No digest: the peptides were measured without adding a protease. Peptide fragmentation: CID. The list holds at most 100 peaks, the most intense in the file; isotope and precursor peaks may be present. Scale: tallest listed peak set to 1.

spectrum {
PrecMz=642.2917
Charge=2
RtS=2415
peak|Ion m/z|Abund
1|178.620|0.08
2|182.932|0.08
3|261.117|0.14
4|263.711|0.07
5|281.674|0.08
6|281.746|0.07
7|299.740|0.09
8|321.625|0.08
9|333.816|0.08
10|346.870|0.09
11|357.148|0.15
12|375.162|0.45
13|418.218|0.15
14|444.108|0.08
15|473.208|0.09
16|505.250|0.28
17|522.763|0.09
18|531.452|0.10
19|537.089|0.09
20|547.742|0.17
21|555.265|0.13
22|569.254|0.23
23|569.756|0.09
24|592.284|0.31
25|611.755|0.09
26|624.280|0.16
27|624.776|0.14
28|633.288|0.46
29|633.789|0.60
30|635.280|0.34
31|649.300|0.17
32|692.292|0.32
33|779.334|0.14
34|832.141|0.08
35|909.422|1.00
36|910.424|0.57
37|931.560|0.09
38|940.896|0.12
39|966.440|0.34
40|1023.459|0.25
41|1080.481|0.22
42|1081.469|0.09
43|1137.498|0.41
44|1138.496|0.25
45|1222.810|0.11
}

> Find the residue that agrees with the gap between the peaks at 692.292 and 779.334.
The residue mass of serine (S) is 87.032, which matches the gap of 87.042.

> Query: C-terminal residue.
Glutamine, Q.

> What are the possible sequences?
1. FGGRSSGPYGGGGQ 99%

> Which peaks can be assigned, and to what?
909.422 = b9 | 633.789 = precursor-NH3++ | 910.424 = b9 M+1 | 633.288 = precursor-H2O++ | 375.162 = y5 | 1137.498 = b13 | 635.280 = y7 | 966.440 = b10 | 692.292 = y8 | 592.284 = b6 | 505.250 = b5 | 1023.459 = b11 | 1138.496 = b13 M+1 | 569.254 = b13++ | 1080.481 = b12 | 649.300 = b7 | 418.218 = b4 | 261.117 = y3 | 779.334 = y9 | 569.756 = b13++ M+1

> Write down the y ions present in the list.
y3, y5, y7, y8 and y9.

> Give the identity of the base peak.
m/z 909.422 is labelled b9, which refers to the first 9 residues (FGGRSSGPY), charge 1+.